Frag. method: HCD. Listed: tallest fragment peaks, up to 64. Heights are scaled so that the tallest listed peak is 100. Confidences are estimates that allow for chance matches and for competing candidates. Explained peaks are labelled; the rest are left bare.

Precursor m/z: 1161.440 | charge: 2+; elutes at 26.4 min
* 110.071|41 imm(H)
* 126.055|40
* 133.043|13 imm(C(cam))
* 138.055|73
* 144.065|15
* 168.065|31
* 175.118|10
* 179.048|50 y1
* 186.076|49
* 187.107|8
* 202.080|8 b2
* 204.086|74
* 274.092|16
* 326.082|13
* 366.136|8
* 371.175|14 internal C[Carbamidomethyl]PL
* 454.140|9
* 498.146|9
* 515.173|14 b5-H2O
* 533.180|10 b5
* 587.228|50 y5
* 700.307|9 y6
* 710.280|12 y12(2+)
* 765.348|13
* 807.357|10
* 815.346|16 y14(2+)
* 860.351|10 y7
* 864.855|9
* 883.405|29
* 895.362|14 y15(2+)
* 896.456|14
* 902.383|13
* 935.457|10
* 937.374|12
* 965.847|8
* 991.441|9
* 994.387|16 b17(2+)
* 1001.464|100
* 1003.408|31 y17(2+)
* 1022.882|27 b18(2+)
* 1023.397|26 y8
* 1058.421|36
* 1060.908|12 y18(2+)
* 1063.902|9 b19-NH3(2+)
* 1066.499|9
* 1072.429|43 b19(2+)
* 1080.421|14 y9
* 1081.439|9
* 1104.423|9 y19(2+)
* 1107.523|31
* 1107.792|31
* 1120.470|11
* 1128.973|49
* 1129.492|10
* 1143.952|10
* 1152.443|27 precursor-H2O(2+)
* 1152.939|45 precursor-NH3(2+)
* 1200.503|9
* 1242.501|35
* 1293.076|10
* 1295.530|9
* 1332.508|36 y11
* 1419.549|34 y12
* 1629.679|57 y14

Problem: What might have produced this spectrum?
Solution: NSDSEC[Carbamidomethyl]PLSHDGYC[Carbamidomethyl]LHDGVC[Carbamidomethyl] (90%)

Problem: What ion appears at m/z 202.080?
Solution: The signal at m/z 202.080 is annotated b2: the first 2 residues (NS), charge 1+.

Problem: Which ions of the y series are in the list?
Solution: y1, y5, y6, y7, y8, y9, y11, y12, y14, y15, y17, y18 and y19.